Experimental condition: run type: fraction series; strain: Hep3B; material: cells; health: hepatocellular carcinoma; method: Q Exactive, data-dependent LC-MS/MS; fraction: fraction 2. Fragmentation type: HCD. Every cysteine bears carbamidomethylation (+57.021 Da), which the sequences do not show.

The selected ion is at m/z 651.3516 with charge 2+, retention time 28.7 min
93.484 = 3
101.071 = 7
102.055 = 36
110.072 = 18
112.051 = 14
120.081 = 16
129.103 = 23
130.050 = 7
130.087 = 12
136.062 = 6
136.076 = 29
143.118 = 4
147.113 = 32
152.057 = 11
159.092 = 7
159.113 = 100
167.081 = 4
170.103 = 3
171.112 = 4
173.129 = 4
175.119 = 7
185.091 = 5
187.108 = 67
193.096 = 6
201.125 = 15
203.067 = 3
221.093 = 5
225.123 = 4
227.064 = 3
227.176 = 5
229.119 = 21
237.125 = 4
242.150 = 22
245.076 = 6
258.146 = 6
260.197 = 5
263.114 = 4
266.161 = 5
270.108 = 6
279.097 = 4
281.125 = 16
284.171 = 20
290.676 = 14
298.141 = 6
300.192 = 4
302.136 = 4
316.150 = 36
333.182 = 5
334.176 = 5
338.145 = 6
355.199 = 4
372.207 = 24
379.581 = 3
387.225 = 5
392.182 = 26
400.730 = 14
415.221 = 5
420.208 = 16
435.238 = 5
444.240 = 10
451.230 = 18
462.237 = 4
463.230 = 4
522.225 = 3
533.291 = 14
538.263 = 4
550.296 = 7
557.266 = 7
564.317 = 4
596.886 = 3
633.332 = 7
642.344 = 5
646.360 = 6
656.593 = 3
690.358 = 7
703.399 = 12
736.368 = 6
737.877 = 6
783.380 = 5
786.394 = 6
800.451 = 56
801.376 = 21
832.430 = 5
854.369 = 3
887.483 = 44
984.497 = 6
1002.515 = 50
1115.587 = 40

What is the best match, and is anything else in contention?
SVIDSPGILSGEK
ID confidence: near certain, 99%
Lower-ranked matches: none

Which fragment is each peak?
159.113 a2, 187.108 b2, 800.451 y8, 1002.515 y10, 887.483 y9, 1115.587 y11, 102.055 E immonium, 316.150 y3-NH3, 147.113 y1, 129.103 y1-H2O, 229.119 internal ID, 420.208 y4, 201.125 internal LS, 533.291 y5, 400.730 y8 2+, 703.399 y7, 130.087 y1-NH3, 444.240 y9 2+, 258.146 y2-H2O, 984.497 y10-H2O, 387.225 a4, 185.091 internal SP, 415.221 b4, 435.238 y9-H2O 2+, 642.344 precursor-H2O 2+, 227.176 internal IL, 143.118 internal GI-CO, 355.199 internal SPGI, 171.112 internal GI, 173.129 internal LS-CO, 300.192 b3, 167.081 internal SP-H2O, 203.067 internal DS